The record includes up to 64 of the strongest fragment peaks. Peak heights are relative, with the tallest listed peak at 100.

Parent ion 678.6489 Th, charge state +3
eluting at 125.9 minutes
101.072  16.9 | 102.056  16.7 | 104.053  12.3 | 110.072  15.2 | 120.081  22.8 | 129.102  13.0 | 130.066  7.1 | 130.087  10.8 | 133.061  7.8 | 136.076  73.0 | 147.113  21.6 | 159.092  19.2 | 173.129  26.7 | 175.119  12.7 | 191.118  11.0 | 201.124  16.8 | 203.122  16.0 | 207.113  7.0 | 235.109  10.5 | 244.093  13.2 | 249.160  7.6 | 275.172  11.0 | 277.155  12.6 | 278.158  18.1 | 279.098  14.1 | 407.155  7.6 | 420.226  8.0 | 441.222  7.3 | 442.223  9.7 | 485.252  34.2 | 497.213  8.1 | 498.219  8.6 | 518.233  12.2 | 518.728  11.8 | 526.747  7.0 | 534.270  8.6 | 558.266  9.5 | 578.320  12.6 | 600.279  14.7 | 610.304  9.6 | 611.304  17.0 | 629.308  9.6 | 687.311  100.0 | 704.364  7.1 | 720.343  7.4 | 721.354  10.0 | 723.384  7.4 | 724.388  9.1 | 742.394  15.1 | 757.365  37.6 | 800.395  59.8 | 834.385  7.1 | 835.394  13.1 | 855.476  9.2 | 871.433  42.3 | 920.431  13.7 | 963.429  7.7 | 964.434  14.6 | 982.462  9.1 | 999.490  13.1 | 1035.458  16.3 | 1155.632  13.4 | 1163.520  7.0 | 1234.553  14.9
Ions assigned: no ion series assigned
ID: no peptide assigned

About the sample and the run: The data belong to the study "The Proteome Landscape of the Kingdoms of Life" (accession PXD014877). Digestion of the proteins employed trypsin. Measured on Q Exactive (HCD).